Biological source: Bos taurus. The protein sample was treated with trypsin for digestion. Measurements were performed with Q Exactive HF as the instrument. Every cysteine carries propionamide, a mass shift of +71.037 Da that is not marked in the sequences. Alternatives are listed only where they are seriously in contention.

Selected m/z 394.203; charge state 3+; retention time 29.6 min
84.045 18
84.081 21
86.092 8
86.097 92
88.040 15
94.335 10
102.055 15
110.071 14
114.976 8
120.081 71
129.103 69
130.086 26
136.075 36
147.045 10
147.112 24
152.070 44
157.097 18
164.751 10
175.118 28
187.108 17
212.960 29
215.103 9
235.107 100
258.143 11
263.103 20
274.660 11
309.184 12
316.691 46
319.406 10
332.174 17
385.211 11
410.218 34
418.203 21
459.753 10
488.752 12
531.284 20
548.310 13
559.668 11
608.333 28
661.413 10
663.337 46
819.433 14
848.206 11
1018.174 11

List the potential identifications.
DFVGVDSTGKR
Confidence: 0.99
Also possible: none in contention

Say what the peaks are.
175.118: y1+, 548.310: y5+, 274.660: y5++, 663.337: y6+, 332.174: y6++, 819.433: y8+, 410.218: y8++, 459.753: y9++, 263.103: b2+, 531.284: y5-NH3+, 88.040: a1+, 235.107: a2+, 84.081: K-NH3 immonium, 120.081: F immonium

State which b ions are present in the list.
b2.

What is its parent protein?
Translation initiation factor eIF2B subunit gamma (EIF2B3, A5PJI7), residues 157 to 167.

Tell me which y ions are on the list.
y1, y5, y6, y8 and y9.

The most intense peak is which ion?
That peak, m/z 235.107, is a2+: the first 2 residues (DF), charge 1+, minus CO.